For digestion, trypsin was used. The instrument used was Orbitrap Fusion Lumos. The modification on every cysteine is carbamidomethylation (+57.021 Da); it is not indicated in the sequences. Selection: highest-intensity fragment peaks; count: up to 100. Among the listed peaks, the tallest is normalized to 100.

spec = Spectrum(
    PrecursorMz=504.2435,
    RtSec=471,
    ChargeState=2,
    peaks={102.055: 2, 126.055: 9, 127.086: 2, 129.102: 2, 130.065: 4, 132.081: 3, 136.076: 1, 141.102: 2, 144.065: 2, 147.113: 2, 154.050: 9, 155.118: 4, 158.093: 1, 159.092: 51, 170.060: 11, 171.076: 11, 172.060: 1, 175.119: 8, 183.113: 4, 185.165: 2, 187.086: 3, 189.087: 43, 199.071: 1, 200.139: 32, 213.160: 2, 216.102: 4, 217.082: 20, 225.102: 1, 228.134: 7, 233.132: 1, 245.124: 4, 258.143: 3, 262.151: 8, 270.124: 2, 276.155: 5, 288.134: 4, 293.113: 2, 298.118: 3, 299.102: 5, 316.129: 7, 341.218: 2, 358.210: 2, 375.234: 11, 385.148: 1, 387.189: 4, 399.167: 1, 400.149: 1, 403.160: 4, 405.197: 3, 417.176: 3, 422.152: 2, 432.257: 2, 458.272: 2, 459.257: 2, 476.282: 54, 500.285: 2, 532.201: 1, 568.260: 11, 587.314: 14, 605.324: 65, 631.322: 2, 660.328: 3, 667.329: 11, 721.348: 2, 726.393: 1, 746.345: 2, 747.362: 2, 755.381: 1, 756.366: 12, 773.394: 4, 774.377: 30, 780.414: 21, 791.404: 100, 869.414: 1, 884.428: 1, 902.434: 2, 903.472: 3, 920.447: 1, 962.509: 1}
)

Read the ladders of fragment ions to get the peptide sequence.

Charge 2+ and m/z 504.2435 put the neutral mass of the precursor at 1006.472 Da.

y series, read from the C-terminus, starting from water plus a proton (19.018):
y1 175.119: +156.101 = R
y2 262.151: +87.032 = S
y3 375.234: +113.083 = L/I
y4 476.282: +101.048 = T
y5 605.324: +129.042 = E
y6 791.404: +186.080 = W
y7 920.447: +129.043 = E
Last y -> MH+ (whole peptide): 87.03 = S

The b-ion series, read from the N-terminus, with a start of 1.007 (one proton):
b2 217.082: +216.075 = a gap that fits D + T, or E + S (order open)
b3 403.160: +186.078 = W
b4 532.201: +129.041 = E

Match: SEWETLSR, calculated mass 1006.472 Da. The masses do not tell L from I, so that choice is not read from the ladders.

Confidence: near certain
Annotation: 175.119 [y1] | 262.151 [y2] | 375.234 [y3] | 476.282 [y4] | 605.324 [y5] | 791.404 [y6] | 920.447 [y7] | 217.082 [b2] | 403.160 [b3] | 532.201 [b4] | 158.093 [y1-NH3] | 245.124 [y2-NH3] | 358.210 [y3-NH3] | 458.272 [y4-H2O] | 459.257 [y4-NH3] | 587.314 [y5-H2O] | 773.394 [y6-H2O] | 774.377 [y6-NH3] | 902.434 [y7-H2O] | 199.071 [b2-H2O] | 385.148 [b3-H2O] | 189.087 [a2] | 288.134 [int EW-CO] | 298.118 [int EW-H2O] | 316.129 [int EW] | 399.167 [int WET-H2O] | 417.176 [int WET] | 102.055 [imm E] | 159.092 [imm W]
Probable co-eluting peptide: NIIVYEEK, 2+, precursor 504.27. Ions: 147.113 [y1] | 228.134 [b2] | 276.155 [y2] | 341.218 [b3] | 405.197 [y3] | 568.260 [y4] | 667.329 [y5] | 780.414 [y6]